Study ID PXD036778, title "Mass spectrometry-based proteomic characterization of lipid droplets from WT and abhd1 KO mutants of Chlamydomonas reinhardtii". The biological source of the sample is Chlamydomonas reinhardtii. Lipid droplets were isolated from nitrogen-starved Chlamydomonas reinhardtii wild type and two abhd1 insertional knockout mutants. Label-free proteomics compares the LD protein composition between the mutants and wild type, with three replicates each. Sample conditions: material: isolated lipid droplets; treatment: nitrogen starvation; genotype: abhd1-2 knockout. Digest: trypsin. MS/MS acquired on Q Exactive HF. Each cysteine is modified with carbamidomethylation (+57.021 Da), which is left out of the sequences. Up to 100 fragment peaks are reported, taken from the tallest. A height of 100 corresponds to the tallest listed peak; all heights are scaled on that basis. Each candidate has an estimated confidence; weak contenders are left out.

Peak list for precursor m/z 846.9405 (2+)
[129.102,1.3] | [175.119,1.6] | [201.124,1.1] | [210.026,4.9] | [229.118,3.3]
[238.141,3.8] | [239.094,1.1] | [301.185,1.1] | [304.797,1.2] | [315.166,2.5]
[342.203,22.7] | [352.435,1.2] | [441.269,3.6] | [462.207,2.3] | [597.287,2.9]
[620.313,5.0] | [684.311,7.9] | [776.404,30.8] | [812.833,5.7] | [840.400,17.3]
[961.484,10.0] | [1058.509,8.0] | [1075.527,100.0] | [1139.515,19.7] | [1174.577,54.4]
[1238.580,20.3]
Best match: LDILVNNAGVSFM(ox)QR
Confidence in the match: 99%
Runners-up: none found
Monoisotopic mass: 1691.8665 Da
Error: -0.0 ppm
Cleavages seen: 8 of 14
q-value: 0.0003
Protein match: Uncharacterized protein (CHLRE_16g685400v5, A8ISA5)
Position in protein: 89-103
Measured neutral mass: 1691.866 Da
Fragment assignments: 175.119 y1 | 597.287 y4 | 684.311 y5 | 840.400 y7 | 1139.515 y10 | 1238.580 y11 | 229.118 b2 | 342.203 b3 | 620.313 y5-CH4SO | 776.404 y7-CH4SO | 961.484 y9-CH4SO | 1075.527 y10-CH4SO | 201.124 a2 | 315.166 internal AGVS | 441.269 internal DILV